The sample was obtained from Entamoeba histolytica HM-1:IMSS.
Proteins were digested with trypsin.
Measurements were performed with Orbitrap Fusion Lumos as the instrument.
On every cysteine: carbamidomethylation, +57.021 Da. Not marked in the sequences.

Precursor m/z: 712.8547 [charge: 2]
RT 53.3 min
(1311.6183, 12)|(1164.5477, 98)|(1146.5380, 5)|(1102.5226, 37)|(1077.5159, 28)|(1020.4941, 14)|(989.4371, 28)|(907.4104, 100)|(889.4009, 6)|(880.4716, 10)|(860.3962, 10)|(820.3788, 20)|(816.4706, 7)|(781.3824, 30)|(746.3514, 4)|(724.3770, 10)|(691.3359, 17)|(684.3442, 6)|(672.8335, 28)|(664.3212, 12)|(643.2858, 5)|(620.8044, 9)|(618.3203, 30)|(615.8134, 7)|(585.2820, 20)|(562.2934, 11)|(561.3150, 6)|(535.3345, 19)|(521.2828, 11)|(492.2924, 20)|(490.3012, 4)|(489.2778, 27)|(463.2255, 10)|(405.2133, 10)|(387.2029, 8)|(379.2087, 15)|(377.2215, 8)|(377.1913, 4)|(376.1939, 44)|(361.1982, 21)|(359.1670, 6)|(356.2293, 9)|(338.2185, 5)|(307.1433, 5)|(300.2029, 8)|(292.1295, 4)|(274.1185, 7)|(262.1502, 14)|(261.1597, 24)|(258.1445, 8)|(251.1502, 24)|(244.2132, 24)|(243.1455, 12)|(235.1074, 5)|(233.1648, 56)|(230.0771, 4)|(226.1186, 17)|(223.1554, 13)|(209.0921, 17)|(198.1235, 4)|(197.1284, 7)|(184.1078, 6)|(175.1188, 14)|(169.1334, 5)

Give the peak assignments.
175.1188	y1 +R
262.1502	y2 +S
463.2255	y4 +NS
562.2934	y5 +V
691.3359	y6 +E
820.3788	y7 +E
907.4104	y8 +S
1020.4941	y9 +I
1077.5159	y10 +G
1164.5477	y11 +S
1311.6183	y12 +F
261.1597	b2 +IF
405.2133	b4 +SG
889.4009	y8-H2O
243.1455	b2-H2O
387.2029	b4-H2O
1146.5380	b11-NH3
233.1648	a2
235.1074	internal FS
258.1445	internal SGI
274.1185	internal FSG-H2O
292.1295	internal FSG

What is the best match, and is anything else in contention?
IFSGISEEVNSSR
Assignment confidence: 99%